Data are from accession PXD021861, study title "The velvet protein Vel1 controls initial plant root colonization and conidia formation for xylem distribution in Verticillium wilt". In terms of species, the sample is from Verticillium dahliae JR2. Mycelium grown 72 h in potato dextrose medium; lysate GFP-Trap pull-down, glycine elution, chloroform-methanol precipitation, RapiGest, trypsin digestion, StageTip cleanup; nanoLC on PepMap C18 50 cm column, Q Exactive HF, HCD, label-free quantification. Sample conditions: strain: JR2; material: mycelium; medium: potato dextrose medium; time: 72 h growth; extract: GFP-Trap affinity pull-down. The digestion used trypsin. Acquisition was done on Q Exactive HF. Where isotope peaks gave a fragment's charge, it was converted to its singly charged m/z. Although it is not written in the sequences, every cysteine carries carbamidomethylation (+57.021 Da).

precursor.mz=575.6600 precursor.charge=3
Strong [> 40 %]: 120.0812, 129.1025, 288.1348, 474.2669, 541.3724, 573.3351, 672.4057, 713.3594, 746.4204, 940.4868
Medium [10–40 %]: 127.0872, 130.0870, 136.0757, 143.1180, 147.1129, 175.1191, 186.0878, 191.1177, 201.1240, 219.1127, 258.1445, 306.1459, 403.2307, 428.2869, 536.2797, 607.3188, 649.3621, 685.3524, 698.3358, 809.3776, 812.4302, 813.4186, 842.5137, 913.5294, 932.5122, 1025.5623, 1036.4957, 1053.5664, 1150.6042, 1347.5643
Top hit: IRAEGGEVAGIVVALDR [very high, 99%]
Elemental formula: C74H129N23O24; Calculated monoisotopic mass: 1723.9581 Da; Mass error: +0.1 ppm; Share of listed intensity explained: 40%; Protein match: Orotate phosphoribosyltransferase (BJF96_g144, A0A2J8CHD8); Protein's organism: Verticillium dahliae
Annotated peaks:
175.1191 y_1
403.2307 y_3
474.2669 y_4
573.3351 y_5
672.4057 y_6
842.5137 y_8
713.3594 b_7
812.4302 b_8
940.4868 b_10
1053.5664 b_11
127.0872 b_2-NH3++